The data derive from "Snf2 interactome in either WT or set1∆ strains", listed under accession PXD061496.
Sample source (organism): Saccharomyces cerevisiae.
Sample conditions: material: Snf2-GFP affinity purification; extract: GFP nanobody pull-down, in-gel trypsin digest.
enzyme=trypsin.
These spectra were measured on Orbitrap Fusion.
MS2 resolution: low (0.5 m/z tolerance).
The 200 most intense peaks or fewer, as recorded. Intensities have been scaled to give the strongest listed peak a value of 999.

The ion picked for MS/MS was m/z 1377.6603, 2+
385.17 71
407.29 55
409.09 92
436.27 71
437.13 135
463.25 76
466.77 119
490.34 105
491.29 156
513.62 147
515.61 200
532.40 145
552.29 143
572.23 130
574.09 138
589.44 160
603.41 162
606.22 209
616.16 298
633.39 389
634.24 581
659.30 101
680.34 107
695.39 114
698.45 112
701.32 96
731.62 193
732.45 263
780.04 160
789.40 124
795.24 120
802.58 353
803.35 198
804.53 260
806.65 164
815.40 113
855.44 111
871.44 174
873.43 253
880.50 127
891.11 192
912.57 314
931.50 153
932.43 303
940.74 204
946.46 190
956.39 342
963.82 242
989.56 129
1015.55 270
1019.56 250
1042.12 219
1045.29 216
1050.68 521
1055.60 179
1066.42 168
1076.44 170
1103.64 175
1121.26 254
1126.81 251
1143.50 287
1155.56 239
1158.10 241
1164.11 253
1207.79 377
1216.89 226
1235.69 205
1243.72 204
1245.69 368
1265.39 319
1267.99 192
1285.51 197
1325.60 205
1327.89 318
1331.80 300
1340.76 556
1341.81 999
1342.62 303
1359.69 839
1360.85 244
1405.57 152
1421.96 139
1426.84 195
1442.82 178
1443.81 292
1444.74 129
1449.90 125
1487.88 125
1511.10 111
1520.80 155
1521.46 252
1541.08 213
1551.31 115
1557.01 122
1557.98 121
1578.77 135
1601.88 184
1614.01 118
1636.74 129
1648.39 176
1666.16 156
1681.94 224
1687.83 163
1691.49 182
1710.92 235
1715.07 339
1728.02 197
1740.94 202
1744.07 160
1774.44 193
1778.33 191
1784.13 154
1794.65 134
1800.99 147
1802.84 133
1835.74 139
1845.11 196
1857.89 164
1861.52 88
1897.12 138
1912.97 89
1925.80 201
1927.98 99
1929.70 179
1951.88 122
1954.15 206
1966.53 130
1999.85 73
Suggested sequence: YC(+57.02)GQLQM(+15.99)IQEQ(+0.98)ISNLEAQITDVR - very low or YC(+57.02)GQLQM(+15.99)IQEQISN(+0.98)LEAQITDVR - very low or YC(+57.02)GQLQM(+15.99)IQ(+0.98)EQISNLEAQITDVR - very low or YC(+57.02)GQ(+0.98)LQM(+15.99)IQEQISNLEAQITDVR - very low
Measured neutral mass: 2753.306 Da
Peak labels (first sequence):
mz,ion
490.34,y4+
603.41,y5+
802.58,y7+
931.50,y8+
1245.69,y11+
1487.88,y13+
1857.89,y16+
1710.92,b14+
491.29,b4-H2O+
732.45,b6-H2O+
1578.77,b13-H2O+